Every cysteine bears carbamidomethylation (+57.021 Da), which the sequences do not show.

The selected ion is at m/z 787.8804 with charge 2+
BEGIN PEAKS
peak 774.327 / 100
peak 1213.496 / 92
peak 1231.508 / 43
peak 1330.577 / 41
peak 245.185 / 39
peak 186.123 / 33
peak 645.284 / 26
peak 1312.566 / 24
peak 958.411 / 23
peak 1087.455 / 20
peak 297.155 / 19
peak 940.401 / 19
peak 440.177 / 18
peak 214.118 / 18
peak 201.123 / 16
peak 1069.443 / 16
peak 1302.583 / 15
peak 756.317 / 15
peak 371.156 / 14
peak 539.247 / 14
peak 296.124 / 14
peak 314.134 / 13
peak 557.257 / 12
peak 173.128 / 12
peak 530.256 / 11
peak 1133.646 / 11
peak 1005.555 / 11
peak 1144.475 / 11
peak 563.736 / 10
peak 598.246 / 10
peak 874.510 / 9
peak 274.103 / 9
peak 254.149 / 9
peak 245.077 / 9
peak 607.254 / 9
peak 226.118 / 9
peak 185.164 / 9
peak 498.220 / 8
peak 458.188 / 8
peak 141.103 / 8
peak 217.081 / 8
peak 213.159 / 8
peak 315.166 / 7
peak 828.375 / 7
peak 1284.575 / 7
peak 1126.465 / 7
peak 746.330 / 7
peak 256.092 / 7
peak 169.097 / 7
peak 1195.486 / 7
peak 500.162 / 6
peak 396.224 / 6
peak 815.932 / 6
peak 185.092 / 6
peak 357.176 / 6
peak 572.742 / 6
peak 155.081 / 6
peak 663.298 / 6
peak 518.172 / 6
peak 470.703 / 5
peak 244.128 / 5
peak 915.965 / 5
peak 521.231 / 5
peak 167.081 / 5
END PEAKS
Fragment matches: 245.185 y2+ +IL | 530.256 b5+ | 645.284 b6+ +D | 774.327 b7+ +E | 958.411 b9+ +PS | 1087.455 b10+ +E | 1144.475 b11+ +G | 572.742 b11++ | 1231.508 b12+ +S | 1330.577 b13+ +V | 756.317 b7-H2O+ | 940.401 b9-H2O+ | 470.703 b9-H2O++ | 1069.443 b10-H2O+ | 1126.465 b11-H2O+ | 563.736 b11-H2O++ | 1213.496 b12-H2O+ | 607.254 b12-H2O++ | 1312.566 b13-H2O+ | 746.330 a7+ | 1302.583 a13+ | 167.081 internal PS-H2O | 185.092 internal PS | 185.164 internal VI-CO | 213.159 internal VI | 217.081 internal SE | 226.118 internal GSV-H2O | 244.128 internal GSV | 245.077 internal ED | 256.092 internal SGE-H2O | 274.103 internal SGE | 296.124 internal EPS-H2O | 314.134 internal EPS | 371.156 internal PSEG | 458.188 internal PSEGS | 557.257 internal PSEGSV
First choice: KQSGEDEPSEGSVIL, probability 99%
Modifications: none | Calculated monoisotopic mass: 1573.7471 Da | Error: -0.6 ppm | Matched intensity: 70% | Cleavages seen: 8 of 14 | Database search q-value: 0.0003 | Species: Caenorhabditis elegans | Residues the ladder does not order: K1-E5, P8-S9

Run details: The specimen is from Caenorhabditis elegans. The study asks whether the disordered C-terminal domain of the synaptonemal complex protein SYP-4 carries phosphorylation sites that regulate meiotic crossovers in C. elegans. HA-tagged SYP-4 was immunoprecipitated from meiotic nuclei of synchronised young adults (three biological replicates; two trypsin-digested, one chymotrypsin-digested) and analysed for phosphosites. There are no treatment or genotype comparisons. The sample: strain: syp-4::ha(ie29); gfp::cosa-1(meIs8); genotype: HA-tagged SYP-4, GFP-tagged COSA-1; material: meiotic nuclei from germline; time: young adult (48 hours after L1); medium: peptone-enriched nematode growth medium with E. coli OP50; treatment: bait: anti-HA antibody (SYP-4::HA); extract: anti-HA immunoprecipitation, in-gel digestion. The peptides come from proteins digested with chymotrypsin.